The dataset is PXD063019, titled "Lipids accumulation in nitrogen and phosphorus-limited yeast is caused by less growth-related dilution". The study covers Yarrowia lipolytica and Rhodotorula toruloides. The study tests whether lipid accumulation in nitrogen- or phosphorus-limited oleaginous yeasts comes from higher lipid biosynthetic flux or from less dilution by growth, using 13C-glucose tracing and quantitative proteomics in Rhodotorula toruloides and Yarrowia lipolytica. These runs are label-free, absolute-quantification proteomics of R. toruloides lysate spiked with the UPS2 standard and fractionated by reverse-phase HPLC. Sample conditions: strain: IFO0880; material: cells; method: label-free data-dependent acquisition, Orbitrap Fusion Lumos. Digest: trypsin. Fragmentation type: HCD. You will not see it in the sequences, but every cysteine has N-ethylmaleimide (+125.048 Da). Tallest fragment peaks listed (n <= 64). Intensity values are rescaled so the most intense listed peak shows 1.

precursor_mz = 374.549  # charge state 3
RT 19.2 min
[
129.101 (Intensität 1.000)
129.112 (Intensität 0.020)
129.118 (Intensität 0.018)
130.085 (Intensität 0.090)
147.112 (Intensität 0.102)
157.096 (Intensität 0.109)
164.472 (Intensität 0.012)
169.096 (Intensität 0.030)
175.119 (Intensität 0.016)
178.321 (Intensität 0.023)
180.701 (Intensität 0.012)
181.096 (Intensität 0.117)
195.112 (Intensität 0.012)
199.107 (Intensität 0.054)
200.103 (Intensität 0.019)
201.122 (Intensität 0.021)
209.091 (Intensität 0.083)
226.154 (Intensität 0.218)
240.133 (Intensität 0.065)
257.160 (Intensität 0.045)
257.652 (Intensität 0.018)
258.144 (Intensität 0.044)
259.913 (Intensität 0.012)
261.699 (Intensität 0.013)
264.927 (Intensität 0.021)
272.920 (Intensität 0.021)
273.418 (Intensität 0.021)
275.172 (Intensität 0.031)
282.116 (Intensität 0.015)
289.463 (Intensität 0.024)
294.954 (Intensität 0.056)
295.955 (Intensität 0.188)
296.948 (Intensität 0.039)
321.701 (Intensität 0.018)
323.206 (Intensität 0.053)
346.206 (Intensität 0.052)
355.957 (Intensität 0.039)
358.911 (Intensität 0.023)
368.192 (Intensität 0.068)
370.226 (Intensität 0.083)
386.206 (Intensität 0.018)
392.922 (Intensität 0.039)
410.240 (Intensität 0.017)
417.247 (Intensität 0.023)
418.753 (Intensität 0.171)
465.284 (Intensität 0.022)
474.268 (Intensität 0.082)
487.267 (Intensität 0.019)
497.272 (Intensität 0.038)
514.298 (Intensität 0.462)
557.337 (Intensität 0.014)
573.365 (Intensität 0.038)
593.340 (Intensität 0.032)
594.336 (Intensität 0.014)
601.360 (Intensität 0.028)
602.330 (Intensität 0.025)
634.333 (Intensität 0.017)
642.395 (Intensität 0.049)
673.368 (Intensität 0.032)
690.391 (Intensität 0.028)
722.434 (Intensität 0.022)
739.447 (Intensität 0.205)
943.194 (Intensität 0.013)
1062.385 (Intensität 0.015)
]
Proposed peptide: GVEPPKPAAQK, probability 99%
PTMs: none
Calculated monoisotopic mass: 1120.6241 Da
Matched intensity: 73%
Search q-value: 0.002
Measured neutral mass: 1120.625 Da
Order taken from the database: G1-V2
Annotated peaks:
[
129.101 (Intensität 1.000) (a2)
129.112 (Intensität 0.020) (?)
129.118 (Intensität 0.018) (?)
130.085 (Intensität 0.090) (y1-NH3)
147.112 (Intensität 0.102) (y1)
157.096 (Intensität 0.109) (b2)
164.472 (Intensität 0.012) (?)
169.096 (Intensität 0.030) (int PA)
175.119 (Intensität 0.016) (?)
178.321 (Intensität 0.023) (?)
180.701 (Intensität 0.012) (?)
181.096 (Intensität 0.117) (?)
195.112 (Intensität 0.012) (int PP)
199.107 (Intensität 0.054) (?)
200.103 (Intensität 0.019) (int AQ)
201.122 (Intensität 0.021) (?)
209.091 (Intensität 0.083) (?)
226.154 (Intensität 0.218) (int PK)
240.133 (Intensität 0.065) (int PAA)
257.160 (Intensität 0.045) (y2-H2O)
257.652 (Intensität 0.018) (y5 2+)
258.144 (Intensität 0.044) (a3)
259.913 (Intensität 0.012) (?)
261.699 (Intensität 0.013) (?)
264.927 (Intensität 0.021) (?)
272.920 (Intensität 0.021) (?)
273.418 (Intensität 0.021) (?)
275.172 (Intensität 0.031) (y2)
282.116 (Intensität 0.015) (?)
289.463 (Intensität 0.024) (?)
294.954 (Intensität 0.056) (?)
295.955 (Intensität 0.188) (?)
296.948 (Intensität 0.039) (?)
321.701 (Intensität 0.018) (y6 2+)
323.206 (Intensität 0.053) (int PPK)
346.206 (Intensität 0.052) (y3)
355.957 (Intensität 0.039) (?)
358.911 (Intensität 0.023) (?)
368.192 (Intensität 0.068) (int PAAQ)
370.226 (Intensität 0.083) (y7 2+)
386.206 (Intensität 0.018) (?)
392.922 (Intensität 0.039) (?)
410.240 (Intensität 0.017) (y8-NH3 2+)
417.247 (Intensität 0.023) (y4)
418.753 (Intensität 0.171) (y8 2+)
465.284 (Intensität 0.022) (int PKPAA)
474.268 (Intensität 0.082) (y9-H2O 2+)
487.267 (Intensität 0.019) (?)
497.272 (Intensität 0.038) (y5-NH3)
514.298 (Intensität 0.462) (y5)
557.337 (Intensität 0.014) (?)
573.365 (Intensität 0.038) (?)
593.340 (Intensität 0.032) (int PKPAAQ)
594.336 (Intensität 0.014) (?)
601.360 (Intensität 0.028) (?)
602.330 (Intensität 0.025) (?)
634.333 (Intensität 0.017) (?)
642.395 (Intensität 0.049) (y6)
673.368 (Intensität 0.032) (?)
690.391 (Intensität 0.028) (?)
722.434 (Intensität 0.022) (?)
739.447 (Intensität 0.205) (y7)
943.194 (Intensität 0.013) (?)
1062.385 (Intensität 0.015) (?)
]